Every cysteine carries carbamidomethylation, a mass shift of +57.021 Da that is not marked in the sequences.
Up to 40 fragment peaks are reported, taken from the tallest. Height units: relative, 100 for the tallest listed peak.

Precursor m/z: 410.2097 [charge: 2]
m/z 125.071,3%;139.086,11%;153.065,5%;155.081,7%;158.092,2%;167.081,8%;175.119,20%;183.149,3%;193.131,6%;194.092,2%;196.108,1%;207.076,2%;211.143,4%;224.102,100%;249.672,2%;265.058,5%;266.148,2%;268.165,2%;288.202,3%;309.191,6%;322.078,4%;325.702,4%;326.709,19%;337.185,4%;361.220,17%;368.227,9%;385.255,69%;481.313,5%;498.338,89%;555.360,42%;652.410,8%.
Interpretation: S[+79.9663]PGLPLR 65% or S[+79.9663]PGLPIR 35%
Observed mass: 818.405 Da
Ions assigned (first sequence):
mz,ion
155.081,internal PG
158.092,y1-NH3
167.081,b2-H3PO4
175.119,y1
183.149,internal LP-CO
211.143,internal LP
224.102,b3-H3PO4
249.672,y4^2
265.058,b2
268.165,internal PGL
288.202,y2
322.078,b3
326.709,y6^2
337.185,b4-H3PO4
361.220,parent-H3PO4^2
368.227,y3-NH3
385.255,y3
481.313,y4-NH3
498.338,y4
555.360,y5
652.410,y6

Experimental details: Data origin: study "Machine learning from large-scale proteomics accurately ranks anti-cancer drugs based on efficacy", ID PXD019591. Organism of origin: Homo sapiens. The sample was digested using trypsin. The mass spectrometer used for acquisition was Q Exactive Plus.